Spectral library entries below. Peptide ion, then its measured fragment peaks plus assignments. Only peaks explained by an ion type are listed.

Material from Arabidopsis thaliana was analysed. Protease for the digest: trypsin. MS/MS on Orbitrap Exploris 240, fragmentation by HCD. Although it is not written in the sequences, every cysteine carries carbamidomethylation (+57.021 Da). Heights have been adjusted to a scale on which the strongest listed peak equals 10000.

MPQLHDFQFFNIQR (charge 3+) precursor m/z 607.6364
110.071,2849 immonium H; 120.081,10000 immonium F; 175.120,1525 y1; 303.180,416 y2
416.262,463 y3; 530.305,859 y4; 677.379,1333 y5; 722.332,436 b6
824.442,1318 y6; 845.433,467 y13 2+; 1214.594,416 y9
Estimated probability: 99%

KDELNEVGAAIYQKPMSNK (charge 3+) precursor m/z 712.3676
129.103,10000 y1-H2O; 130.086,2503 y1-NH3; 136.076,7286 immonium Y; 147.113,4963 y1
226.121,3491 b2-H2O; 243.147,1658 y2-H2O; 576.281,5912 y5; 729.342,1875 b6
832.439,1815 y7; 885.432,2027 b8; 956.469,2804 b9; 995.501,5300 y8
1027.508,4872 b10; 1140.591,1835 b11
Estimated probability: 99%

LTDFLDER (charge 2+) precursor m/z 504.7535
112.087,684 immonium R-NH3; 120.081,9331 immonium F; 158.094,924 y1-NH3; 175.120,4382 y1
187.144,7480 a2; 197.129,1260 b2-H2O; 215.139,3806 b2; 217.083,858 int(TD)
304.163,7617 y2; 312.157,961 b3-H2O; 330.170,731 b3; 419.189,1512 y3
532.273,2340 y4; 679.343,5186 y5; 794.370,10000 y6; 895.422,6694 y7
Estimated probability: 99%